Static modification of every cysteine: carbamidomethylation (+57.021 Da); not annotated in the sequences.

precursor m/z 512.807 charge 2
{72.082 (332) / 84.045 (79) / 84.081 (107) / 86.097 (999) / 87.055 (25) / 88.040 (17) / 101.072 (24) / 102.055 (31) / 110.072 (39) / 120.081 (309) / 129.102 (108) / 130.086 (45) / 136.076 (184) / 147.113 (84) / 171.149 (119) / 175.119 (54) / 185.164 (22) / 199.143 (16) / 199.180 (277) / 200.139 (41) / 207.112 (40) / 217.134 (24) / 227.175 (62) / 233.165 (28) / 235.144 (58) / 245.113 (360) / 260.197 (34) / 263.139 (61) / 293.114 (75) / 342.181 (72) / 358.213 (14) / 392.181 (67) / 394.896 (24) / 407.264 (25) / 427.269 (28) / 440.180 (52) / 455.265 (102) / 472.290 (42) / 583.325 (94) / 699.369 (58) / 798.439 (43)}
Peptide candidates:
  LLVYEFIK: likely, 70%
  ILVYEFIK: unlikely, 25%
Observed mass: 1023.599 Da
Peak labels, assuming the first:
{72.082 (332) <immonium V> / 84.045 (79) <immonium E-H2O> / 84.081 (107) <immonium K-NH3> / 86.097 (999) <immonium L/I> / 87.055 (25) <?> / 88.040 (17) <?> / 101.072 (24) <?> / 102.055 (31) <immonium E> / 110.072 (39) <?> / 120.081 (309) <immonium F> / 129.102 (108) <y1-H2O> / 130.086 (45) <y1-NH3> / 136.076 (184) <immonium Y> / 147.113 (84) <y1> / 171.149 (119) <?> / 175.119 (54) <?> / 185.164 (22) <?> / 199.143 (16) <?> / 199.180 (277) <a2> / 200.139 (41) <?> / 207.112 (40) <?> / 217.134 (24) <?> / 227.175 (62) <b2> / 233.165 (28) <?> / 235.144 (58) <int(VY-CO)> / 245.113 (360) <?> / 260.197 (34) <y2> / 263.139 (61) <int(VY)> / 293.114 (75) <int(YE)> / 342.181 (72) <?> / 358.213 (14) <?> / 392.181 (67) <int(VYE)> / 394.896 (24) <?> / 407.264 (25) <y3> / 427.269 (28) <?> / 440.180 (52) <int(YEF)> / 455.265 (102) <?> / 472.290 (42) <?> / 583.325 (94) <?> / 699.369 (58) <y5> / 798.439 (43) <y6>}

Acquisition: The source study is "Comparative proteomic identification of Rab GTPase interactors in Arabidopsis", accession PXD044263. In terms of species, the sample is from Arabidopsis thaliana. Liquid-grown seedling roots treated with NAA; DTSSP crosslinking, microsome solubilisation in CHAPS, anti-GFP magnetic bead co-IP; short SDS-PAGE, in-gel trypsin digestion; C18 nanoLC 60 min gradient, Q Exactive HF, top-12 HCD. Digestion was done with trypsin.